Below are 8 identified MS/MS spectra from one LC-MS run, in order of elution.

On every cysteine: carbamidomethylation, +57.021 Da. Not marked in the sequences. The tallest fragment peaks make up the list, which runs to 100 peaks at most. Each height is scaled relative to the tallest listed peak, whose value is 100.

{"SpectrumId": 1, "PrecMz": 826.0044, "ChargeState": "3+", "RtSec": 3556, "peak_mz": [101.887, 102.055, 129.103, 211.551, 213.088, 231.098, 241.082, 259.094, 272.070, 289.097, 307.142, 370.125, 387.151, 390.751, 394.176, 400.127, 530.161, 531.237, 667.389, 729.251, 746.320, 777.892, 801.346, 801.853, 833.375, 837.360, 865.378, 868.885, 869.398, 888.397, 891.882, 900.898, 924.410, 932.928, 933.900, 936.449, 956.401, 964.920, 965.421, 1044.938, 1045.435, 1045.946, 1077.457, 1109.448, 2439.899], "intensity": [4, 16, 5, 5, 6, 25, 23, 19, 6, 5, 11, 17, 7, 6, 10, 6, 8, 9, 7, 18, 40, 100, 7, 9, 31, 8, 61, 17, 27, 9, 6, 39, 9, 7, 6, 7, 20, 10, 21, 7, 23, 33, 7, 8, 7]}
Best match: EEECQAGAAEM[Oxidation]REQFYHSCK [strong, 90%]
Peaks accounted for: {"102.055": "a1+", "129.103": "y1-H2O+", "231.098": "a2+", "241.082": "b2-H2O+", "259.094": "b2+", "289.097": "CQ internal", "307.142": "y2+", "370.125": "b3-H2O+", "394.176": "y3+", "530.161": "b4-H2O+", "531.237": "y4+", "729.251": "b6-H2O+", "801.346": "y12++", "801.853": "y12++ 13C", "833.375": "y14-CH4SO++", "865.378": "y14++", "891.882": "y15-H2O++", "900.898": "y15++", "932.928": "y16-CH4SO++", "956.401": "y16-NH3++", "964.920": "y16++", "965.421": "y16++ 13C", "1044.938": "y17++", "1077.457": "y18-CH4SO++", "1109.448": "y18++"}

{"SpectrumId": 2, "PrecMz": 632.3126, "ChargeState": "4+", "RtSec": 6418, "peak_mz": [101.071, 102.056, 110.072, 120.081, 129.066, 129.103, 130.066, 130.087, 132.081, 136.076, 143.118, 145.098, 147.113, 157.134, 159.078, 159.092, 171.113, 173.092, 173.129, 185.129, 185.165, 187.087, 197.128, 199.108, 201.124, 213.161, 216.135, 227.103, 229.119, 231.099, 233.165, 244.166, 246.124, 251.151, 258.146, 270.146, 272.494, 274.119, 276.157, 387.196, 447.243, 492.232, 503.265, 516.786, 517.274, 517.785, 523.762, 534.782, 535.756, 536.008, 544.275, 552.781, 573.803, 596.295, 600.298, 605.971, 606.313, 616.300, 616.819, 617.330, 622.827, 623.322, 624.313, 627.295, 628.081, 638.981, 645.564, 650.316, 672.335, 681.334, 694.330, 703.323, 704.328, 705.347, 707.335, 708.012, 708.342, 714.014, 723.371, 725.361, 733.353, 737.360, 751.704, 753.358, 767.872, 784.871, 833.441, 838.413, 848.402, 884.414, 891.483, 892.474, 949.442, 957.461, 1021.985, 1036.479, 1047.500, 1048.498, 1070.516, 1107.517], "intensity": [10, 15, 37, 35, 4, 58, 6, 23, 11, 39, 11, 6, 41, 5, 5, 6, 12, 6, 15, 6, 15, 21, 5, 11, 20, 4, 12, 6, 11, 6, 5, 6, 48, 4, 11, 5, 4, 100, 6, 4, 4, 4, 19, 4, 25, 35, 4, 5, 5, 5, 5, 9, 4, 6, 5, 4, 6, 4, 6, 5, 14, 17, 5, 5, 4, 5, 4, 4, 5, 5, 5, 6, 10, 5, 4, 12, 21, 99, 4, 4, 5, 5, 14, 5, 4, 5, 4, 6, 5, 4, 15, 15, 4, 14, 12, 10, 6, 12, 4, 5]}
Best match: SWIPEGVVRSNGHASTDQLSEEK [very strong, 99%]
Peaks accounted for: {"101.071": "immonium Q", "102.056": "immonium E", "110.072": "immonium H", "129.103": "y1-H2O+", "130.066": "y2-NH3++", "130.087": "y1-NH3+", "147.113": "y1+", "159.092": "immonium W", "246.124": "a2+", "258.146": "y2-H2O+", "274.119": "b2+", "276.157": "y2+", "387.196": "b3+", "492.232": "y4+", "708.012": "b20+++", "708.342": "b20+++ 13C", "714.014": "y20+++", "737.360": "b14-NH3++", "751.704": "y21+++", "848.402": "y7+", "949.442": "y8+", "957.461": "y18++", "1021.985": "y19++", "1036.479": "y9+", "1070.516": "y20++", "1107.517": "y10+"}

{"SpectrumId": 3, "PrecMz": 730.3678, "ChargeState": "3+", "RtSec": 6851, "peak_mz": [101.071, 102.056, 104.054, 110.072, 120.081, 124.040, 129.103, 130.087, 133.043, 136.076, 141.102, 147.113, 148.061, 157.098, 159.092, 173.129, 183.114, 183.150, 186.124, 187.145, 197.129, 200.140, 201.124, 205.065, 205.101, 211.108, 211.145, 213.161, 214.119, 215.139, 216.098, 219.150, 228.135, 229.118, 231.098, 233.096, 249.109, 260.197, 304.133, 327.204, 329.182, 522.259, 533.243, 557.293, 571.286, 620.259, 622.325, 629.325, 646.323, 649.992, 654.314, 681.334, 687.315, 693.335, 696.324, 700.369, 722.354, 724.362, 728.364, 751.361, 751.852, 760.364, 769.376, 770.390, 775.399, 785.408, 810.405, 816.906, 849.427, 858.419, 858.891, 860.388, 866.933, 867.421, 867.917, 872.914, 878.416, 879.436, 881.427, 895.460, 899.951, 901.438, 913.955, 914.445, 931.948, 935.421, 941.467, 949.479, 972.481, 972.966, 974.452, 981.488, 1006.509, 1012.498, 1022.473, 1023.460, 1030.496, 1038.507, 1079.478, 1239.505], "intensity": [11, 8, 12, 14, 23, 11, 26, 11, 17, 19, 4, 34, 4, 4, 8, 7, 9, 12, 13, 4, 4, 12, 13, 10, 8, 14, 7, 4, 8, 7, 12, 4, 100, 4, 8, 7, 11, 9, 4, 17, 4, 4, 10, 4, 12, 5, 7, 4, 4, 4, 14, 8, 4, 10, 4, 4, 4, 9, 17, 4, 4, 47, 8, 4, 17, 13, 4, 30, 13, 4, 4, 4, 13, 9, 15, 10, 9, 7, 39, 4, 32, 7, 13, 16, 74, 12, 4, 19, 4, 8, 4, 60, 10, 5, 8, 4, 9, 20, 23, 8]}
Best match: INVTEIPDTLREDQM[Oxidation]RDK [very strong, 99%]
Peaks accounted for: {"101.071": "immonium Q", "102.056": "immonium E", "104.054": "immonium M", "129.103": "y1-H2O+", "130.087": "y1-NH3+", "147.113": "y1+", "173.129": "VT-CO internal", "183.114": "VT-H2O internal", "183.150": "IP-CO internal", "186.124": "NV-CO internal", "187.145": "TL-CO internal", "197.129": "TL-H2O internal", "200.140": "a2+", "201.124": "VT internal", "211.108": "b2-NH3+", "211.145": "IP internal", "214.119": "NV internal", "215.139": "TL internal", "228.135": "b2+", "231.098": "TE internal", "327.204": "b3+", "557.293": "b5+", "693.335": "y5+", "724.362": "precursor-H2O+++", "728.364": "y12-CH4SO++", "751.361": "y12-H2O++", "751.852": "y12-NH3++", "760.364": "y12++", "816.906": "y13++", "849.427": "y14-CH4SO++", "872.914": "y14-NH3++", "881.427": "y14++", "899.951": "y15-CH4SO++", "931.948": "y15++", "972.481": "y16-H2O++", "972.966": "y16-NH3++", "981.488": "y16++", "1006.509": "y17-CH4SO++", "1038.507": "y17++"}

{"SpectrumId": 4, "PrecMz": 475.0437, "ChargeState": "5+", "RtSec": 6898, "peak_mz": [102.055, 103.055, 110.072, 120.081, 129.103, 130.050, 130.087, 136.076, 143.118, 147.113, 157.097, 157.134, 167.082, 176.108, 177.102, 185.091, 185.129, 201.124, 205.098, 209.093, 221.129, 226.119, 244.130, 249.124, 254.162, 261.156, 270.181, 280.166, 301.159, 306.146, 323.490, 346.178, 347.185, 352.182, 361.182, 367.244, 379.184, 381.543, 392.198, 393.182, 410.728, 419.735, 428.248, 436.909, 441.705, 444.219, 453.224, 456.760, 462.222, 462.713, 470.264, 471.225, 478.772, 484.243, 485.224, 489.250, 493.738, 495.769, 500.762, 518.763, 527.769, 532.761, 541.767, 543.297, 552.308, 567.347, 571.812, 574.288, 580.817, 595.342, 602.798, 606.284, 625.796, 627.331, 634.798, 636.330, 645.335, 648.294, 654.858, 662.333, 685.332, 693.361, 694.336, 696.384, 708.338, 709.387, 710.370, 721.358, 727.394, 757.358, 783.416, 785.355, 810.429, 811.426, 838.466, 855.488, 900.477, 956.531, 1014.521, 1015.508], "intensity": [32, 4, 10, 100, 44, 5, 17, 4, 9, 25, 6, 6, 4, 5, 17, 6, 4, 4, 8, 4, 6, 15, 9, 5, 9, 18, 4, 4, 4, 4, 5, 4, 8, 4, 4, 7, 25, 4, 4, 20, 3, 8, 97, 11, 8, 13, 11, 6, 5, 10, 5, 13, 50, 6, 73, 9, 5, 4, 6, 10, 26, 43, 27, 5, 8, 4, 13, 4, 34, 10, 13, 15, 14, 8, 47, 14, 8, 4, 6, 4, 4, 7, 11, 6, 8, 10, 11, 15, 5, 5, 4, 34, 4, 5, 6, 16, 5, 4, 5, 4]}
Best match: ALRM[Oxidation]CHPSIEGFTPRLPMNK [very strong, 99%]
Peaks accounted for: {"102.055": "immonium E", "110.072": "immonium H", "120.081": "immonium F", "129.103": "y1-H2O+", "130.087": "y1-NH3+", "147.113": "y1+", "157.097": "PS-CO internal", "157.134": "a2+", "167.082": "PS-H2O internal", "177.102": "GF-CO internal", "185.091": "PS internal", "185.129": "b2+", "201.124": "SI internal", "205.098": "GF internal", "221.129": "FT-CO internal", "244.130": "y2-NH3+", "249.124": "FT internal", "254.162": "PR internal", "261.156": "y2+", "306.146": "GFT internal", "346.178": "FTP internal", "367.244": "PRL internal", "392.198": "y3+", "393.182": "b6++", "419.735": "y7-NH3++", "428.248": "y7++", "441.705": "b7++", "478.772": "y8++", "484.243": "PSIEG internal", "485.224": "b8++", "489.250": "y4+", "532.761": "b9-H2O++", "541.767": "b9++", "543.297": "y9-H2O++", "552.308": "y9++", "571.812": "y10-H2O++", "580.817": "y10++", "595.342": "PRLPM internal", "606.284": "b10++", "625.796": "b11-H2O++", "634.798": "b11++", "636.330": "y11-H2O++", "645.335": "y11++", "648.294": "b5+", "693.361": "y12-NH3++", "708.338": "b12++", "709.387": "PRLPMN internal", "721.358": "b6-CH4SO+", "757.358": "a6+", "785.355": "b6+", "838.466": "y7-NH3+", "855.488": "y7+", "956.531": "y8+"}

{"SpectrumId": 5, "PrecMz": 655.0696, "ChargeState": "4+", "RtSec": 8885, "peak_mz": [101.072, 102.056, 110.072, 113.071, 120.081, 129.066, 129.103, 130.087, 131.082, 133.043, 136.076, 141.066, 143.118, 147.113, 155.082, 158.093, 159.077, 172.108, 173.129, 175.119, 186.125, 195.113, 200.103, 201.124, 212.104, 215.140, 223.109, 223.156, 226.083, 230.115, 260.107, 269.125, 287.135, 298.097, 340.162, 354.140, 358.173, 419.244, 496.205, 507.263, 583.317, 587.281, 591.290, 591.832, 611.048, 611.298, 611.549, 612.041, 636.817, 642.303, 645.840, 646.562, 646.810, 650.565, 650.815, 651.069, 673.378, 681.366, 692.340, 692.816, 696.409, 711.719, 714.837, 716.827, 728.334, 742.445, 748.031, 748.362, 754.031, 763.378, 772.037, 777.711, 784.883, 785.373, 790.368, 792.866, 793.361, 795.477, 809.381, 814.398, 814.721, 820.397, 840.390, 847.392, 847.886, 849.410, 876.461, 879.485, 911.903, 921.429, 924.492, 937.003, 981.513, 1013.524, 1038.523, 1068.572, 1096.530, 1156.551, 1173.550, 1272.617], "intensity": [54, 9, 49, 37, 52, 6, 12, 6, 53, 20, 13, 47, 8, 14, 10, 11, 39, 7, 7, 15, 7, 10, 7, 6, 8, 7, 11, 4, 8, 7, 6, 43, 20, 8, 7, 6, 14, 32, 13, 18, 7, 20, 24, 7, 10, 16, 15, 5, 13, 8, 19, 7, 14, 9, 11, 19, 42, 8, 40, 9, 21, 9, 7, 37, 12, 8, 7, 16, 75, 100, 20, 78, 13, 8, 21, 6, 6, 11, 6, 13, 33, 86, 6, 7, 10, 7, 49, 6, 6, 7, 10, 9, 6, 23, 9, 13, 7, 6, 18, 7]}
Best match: GTQAPRLAENFCVCHLATGDMLR [very strong, 99%]
Peaks accounted for: {"101.072": "immonium Q", "102.056": "immonium E", "110.072": "immonium H", "120.081": "immonium F", "131.082": "a2+", "133.043": "immonium C(cam)", "141.066": "b2-H2O+", "158.093": "y1-NH3+", "159.077": "b2+", "172.108": "QA-CO internal", "175.119": "y1+", "200.103": "QA internal", "212.104": "TQ-H2O internal", "230.115": "TQ internal", "260.107": "CV internal", "269.125": "b3-H2O+", "287.135": "b3+", "298.097": "CH internal", "340.162": "b4-H2O+", "358.173": "b4+", "419.244": "y3+", "507.263": "y9++", "587.281": "y10++", "591.290": "y5+", "636.817": "y11++", "650.565": "precursor-H2O++++", "650.815": "precursor-NH3++++", "651.069": "precursor-NH3++++ 13C", "681.366": "PRLAEN internal", "692.340": "y6+", "716.827": "y12++", "754.031": "y19+++", "763.378": "y7+", "777.711": "y20+++", "790.368": "y13++", "820.397": "y21+++", "847.392": "y14++", "876.461": "y8+", "911.903": "y15++", "924.492": "b9+", "1013.524": "y9+", "1038.523": "b10+", "1173.550": "y10+", "1272.617": "y11+"}

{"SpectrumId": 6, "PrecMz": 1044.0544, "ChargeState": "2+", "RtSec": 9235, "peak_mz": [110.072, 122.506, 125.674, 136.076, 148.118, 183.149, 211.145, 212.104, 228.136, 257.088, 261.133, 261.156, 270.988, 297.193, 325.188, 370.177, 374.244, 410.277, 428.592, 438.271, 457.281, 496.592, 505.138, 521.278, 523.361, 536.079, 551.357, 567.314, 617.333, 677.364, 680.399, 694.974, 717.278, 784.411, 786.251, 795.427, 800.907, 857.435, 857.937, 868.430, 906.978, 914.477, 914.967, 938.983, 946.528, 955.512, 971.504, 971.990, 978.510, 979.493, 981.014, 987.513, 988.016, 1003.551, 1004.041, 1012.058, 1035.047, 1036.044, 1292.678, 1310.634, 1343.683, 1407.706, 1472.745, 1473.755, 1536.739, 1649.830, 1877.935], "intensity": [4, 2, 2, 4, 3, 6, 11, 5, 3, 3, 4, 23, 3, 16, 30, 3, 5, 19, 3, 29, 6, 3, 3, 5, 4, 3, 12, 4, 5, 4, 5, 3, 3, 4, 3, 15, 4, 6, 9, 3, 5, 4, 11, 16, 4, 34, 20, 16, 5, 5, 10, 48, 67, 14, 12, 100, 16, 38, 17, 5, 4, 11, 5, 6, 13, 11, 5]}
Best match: IPGGIIEDSCVLRGVM[Oxidation]INK [very strong, 99%]
Peaks accounted for: {"183.149": "a2+", "211.145": "b2+", "212.104": "PGG internal", "228.136": "GGI internal", "261.156": "y2+", "297.193": "a4+", "325.188": "b4+", "374.244": "y3+", "410.277": "a5+", "438.271": "b5+", "457.281": "y4-CH4SO+", "521.278": "y4+", "523.361": "a6+", "551.357": "b6+", "567.314": "PGGIIE internal", "677.364": "y6+", "680.399": "b7+", "795.427": "b8+", "857.435": "b16++", "857.937": "b16++ 13C", "938.983": "y17++", "955.512": "y18-CH4SO++", "978.510": "y18-H2O++", "987.513": "y18++", "988.016": "y18++ 13C", "1012.058": "precursor-CH4SO++", "1035.047": "precursor-H2O++", "1292.678": "y11+", "1407.706": "y12+", "1472.745": "y13-CH4SO+", "1473.755": "y13-CH4SO+ 13C", "1536.739": "y13+", "1649.830": "y14+"}

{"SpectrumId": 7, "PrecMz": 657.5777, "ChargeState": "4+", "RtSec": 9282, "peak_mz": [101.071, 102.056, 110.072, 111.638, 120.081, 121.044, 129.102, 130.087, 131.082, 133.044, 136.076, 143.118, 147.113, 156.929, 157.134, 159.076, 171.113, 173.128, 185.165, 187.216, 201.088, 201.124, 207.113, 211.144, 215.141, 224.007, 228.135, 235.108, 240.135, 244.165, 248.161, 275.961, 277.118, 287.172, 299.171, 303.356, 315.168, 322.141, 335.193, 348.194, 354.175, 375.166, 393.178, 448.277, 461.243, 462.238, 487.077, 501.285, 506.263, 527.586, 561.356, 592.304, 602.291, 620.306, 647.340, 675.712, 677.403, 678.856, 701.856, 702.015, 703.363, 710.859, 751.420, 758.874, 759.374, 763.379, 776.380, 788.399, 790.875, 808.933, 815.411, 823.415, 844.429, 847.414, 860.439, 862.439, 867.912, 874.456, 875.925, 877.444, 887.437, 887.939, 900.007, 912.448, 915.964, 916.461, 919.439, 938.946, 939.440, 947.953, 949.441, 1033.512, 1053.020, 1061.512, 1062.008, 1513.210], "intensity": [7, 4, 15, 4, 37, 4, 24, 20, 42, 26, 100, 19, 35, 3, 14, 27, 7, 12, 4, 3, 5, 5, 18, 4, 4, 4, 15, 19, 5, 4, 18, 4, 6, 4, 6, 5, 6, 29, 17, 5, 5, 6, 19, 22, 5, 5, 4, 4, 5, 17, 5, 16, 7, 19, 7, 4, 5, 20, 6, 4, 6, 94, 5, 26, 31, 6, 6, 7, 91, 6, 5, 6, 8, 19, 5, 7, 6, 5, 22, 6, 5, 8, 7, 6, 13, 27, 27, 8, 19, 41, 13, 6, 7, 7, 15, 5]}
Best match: SAYALGGLGSGICPNRETLM[Oxidation]DLSTK [very strong, 99%]
Peaks accounted for: {"102.056": "immonium E", "129.102": "y1-H2O+", "130.087": "y1-NH3+", "131.082": "a2+", "133.044": "immonium C(cam)", "136.076": "immonium Y", "143.118": "LG-CO internal", "147.113": "y1+", "159.076": "b2+", "171.113": "LG internal", "173.128": "LS-CO internal", "201.124": "LS internal", "207.113": "AY-CO internal", "228.135": "LGG internal", "235.108": "AY internal", "248.161": "y2+", "299.171": "ALGG internal", "315.168": "GLGS internal", "322.141": "b3+", "335.193": "y3+", "348.194": "YAL internal", "375.166": "b4-H2O+", "393.178": "b4+", "448.277": "y4+", "506.263": "b5+", "527.586": "y13+++", "602.291": "b7-H2O+", "620.306": "b7+", "678.856": "y12-CH4SO++", "701.856": "y12-H2O++", "710.859": "y12++", "758.874": "y13-CH4SO++", "759.374": "y13-CH4SO++ 13C", "790.875": "y13++", "823.415": "y7+", "847.414": "y14++", "875.925": "y15++", "877.444": "b10+", "916.461": "b11-H2O+", "919.439": "y16++", "938.946": "y17-H2O++", "939.440": "y17-NH3++", "947.953": "y17++", "1061.512": "y20++", "1062.008": "y20++ 13C"}

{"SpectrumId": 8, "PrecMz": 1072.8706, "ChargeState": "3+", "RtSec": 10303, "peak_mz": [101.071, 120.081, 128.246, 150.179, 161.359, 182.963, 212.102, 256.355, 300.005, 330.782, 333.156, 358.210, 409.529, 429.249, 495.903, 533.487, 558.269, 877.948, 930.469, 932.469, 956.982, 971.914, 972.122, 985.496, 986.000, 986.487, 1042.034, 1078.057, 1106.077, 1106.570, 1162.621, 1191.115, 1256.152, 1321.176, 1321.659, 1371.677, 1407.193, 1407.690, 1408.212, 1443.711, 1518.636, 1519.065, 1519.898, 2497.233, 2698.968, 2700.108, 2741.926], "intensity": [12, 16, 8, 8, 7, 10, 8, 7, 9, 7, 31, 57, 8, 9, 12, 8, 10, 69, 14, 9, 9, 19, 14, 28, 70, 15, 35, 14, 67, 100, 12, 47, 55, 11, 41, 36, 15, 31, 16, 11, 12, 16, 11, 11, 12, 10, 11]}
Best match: FGQAATMEGIGAIGGTPPAFNRAAPGAEFAPNK [strong, 90%]
Peaks accounted for: {"101.071": "immonium Q", "120.081": "immonium F", "212.102": "PN internal", "333.156": "b3+", "358.210": "y3+", "429.249": "y4+", "558.269": "b6-H2O+", "877.948": "y17++", "930.469": "y9+", "956.982": "y19++", "985.496": "y20++", "1042.034": "y21++", "1106.077": "y23++", "1106.570": "y23++ 13C", "1162.621": "y24++", "1191.115": "y25++", "1321.176": "y27++", "1371.677": "y28++", "1407.193": "y29++", "1407.690": "y29++ 13C"}

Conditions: Sample from Homo sapiens. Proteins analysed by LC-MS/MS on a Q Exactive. The sample: method: Q Exactive, LC-MS/MS. Proteins were proteolysed with trypsin. Precursor fragmentation: HCD.